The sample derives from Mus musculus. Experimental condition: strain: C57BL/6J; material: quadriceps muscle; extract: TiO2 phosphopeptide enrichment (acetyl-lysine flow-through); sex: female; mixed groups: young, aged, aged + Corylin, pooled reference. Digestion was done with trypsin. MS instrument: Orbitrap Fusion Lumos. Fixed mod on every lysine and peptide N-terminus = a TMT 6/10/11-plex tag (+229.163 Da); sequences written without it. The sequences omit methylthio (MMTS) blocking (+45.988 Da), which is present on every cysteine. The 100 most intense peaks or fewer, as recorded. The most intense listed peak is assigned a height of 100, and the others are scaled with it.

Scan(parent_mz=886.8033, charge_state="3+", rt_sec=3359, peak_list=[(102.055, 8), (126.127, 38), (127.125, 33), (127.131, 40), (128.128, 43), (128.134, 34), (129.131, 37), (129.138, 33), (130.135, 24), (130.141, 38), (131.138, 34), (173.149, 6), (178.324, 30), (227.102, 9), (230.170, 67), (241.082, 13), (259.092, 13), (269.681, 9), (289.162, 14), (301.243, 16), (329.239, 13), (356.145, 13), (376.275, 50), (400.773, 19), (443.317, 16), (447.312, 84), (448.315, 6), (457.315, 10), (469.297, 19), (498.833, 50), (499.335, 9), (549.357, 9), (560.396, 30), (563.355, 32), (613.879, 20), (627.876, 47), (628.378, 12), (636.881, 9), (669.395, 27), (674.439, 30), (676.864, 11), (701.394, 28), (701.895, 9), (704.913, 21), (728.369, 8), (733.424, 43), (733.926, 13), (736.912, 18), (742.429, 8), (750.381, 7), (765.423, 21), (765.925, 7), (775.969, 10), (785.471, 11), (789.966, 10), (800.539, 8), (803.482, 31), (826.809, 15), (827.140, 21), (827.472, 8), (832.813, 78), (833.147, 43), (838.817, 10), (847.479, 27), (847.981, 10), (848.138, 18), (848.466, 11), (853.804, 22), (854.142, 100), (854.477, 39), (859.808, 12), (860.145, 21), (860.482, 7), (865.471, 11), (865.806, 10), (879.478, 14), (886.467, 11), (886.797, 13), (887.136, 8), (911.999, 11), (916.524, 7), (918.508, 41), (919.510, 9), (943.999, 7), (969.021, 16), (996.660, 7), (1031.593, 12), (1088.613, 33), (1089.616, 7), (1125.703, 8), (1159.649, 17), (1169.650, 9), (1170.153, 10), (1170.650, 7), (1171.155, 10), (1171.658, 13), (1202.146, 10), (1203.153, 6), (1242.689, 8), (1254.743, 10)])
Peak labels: 376.275 y1 +K | 447.312 y2 +A | 560.396 y3 +I | 674.439 y4 +N | 803.482 y5 +E | 918.508 y6 +D | 1031.593 y7 +L | 1088.613 y8 +G | 1159.649 y9 +A | 329.239 b1 +V | 800.539 b3 +KN | 400.773 b3++ | 457.315 b4++ +L | 676.864 b7++ +T[Phospho]EE | 750.381 b8++ +M[Oxidation] | 785.471 y5-H2O | 1242.689 y10-CH4SO | 996.660 b5-H3PO4 | 498.833 b5-H3PO4++ | 1125.703 b6-H3PO4 | 563.355 b6-H3PO4++ | 1254.743 b7-H3PO4 | 627.876 b7-H3PO4++ | 701.394 b8-H3PO4++ | 736.912 b9-H3PO4++ | 765.423 b10-H3PO4++ | 879.478 b12-H3PO4++ | 943.999 b13-H3PO4++ | 301.243 a1 | 854.142 parent-H3PO4+++ | 865.471 parent-CH4SO+++ | 241.082 internal EE-H2O | 259.092 internal EE | 102.055 immonium E | 230.170 tag ion | 126.127 reporter ion | 127.125 reporter ion | 127.131 reporter ion | 128.128 reporter ion | 128.134 reporter ion | 129.131 reporter ion | 129.138 reporter ion | 130.135 reporter ion | 130.141 reporter ion | 131.138 reporter ion | 448.315 y2 13C | 499.335 b5-H3PO4++ 13C | 628.378 b7-H3PO4++ 13C | 701.895 b8-H3PO4++ 13C | 765.925 b10-H3PO4++ 13C | 854.477 parent-H3PO4+++ 13C | 865.806 parent-CH4SO+++ 13C | 919.510 y6 13C | 1089.616 y8 13C
Matches:
1) VKNLT[Phospho]EEM[Oxidation]AGLDENIAK, probability 0.99
Molecular formula: C103[13C]12H196N24[15N]3O39PS
Precursor error: -2.8 ppm
Precursor neutral mass: 2657.388 Da
Order taken from the database: K2-N3, T5-E7